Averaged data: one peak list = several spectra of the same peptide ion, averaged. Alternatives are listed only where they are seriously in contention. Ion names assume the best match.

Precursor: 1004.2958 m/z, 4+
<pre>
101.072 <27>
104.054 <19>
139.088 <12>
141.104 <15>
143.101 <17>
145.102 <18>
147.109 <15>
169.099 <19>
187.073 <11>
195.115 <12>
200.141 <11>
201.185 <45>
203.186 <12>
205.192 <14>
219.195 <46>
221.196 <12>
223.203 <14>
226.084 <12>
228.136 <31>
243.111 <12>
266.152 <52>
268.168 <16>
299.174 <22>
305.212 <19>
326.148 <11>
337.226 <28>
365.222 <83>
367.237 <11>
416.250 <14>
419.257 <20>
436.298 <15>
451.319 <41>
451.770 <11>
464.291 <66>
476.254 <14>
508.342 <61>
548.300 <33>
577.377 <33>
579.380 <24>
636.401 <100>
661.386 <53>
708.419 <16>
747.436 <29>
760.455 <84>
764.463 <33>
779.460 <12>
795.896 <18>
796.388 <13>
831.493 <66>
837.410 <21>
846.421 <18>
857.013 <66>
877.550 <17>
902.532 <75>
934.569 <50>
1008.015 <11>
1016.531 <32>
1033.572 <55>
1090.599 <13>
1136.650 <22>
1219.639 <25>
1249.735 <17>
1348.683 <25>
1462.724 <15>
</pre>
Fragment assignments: 451.319 y1 +K(itraq8); 508.342 y2 +G; 579.380 y3 +A; 636.401 y4 +G; 764.463 y5 +Q; 877.550 y6 +L; 934.569 y7 +G; 1136.650 y9 +MA; 1249.735 y10 +L; 857.013 y15^2+; 419.257 b1 +(itraq8)-N; 548.300 b2 +E; 661.386 b3 +L; 760.455 b4 +V; 831.493 b5 +A; 902.532 b6 +A; 1033.572 b7 +M; 1090.599 b8 +G; 1219.639 b9 +E; 1348.683 b10 +E; 1462.724 b11 +N; 747.436 y5-NH3; 141.104 int. PA-CO; 169.099 int. PA; 187.073 int. GE; 195.115 int. PP; 200.141 int. LN-CO; 228.136 int. LN; 243.111 int. NQ; 266.152 int. PPA; 268.168 int. PAV; 299.174 int. NLA; 365.222 int. PPAV; 367.237 int. PAVV; 464.291 int. PPAVV; 577.377 int. PPAVVL; 101.072 imm. Q; 104.054 imm. M; 305.212 whole tag
Likeliest peptide: (itraq8)-NELVAAMGEENQTLNLAAQPPAVVLMAGLQGAGK(itraq8) [confident]
Chemical formula: C160[13C]14H293N47[15N]2O54S2
Monoisotopic mass: 4013.1539 Da
Intensity explained: 75%

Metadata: Origin (species): Escherichia coli. Fragmentation technique: HCD.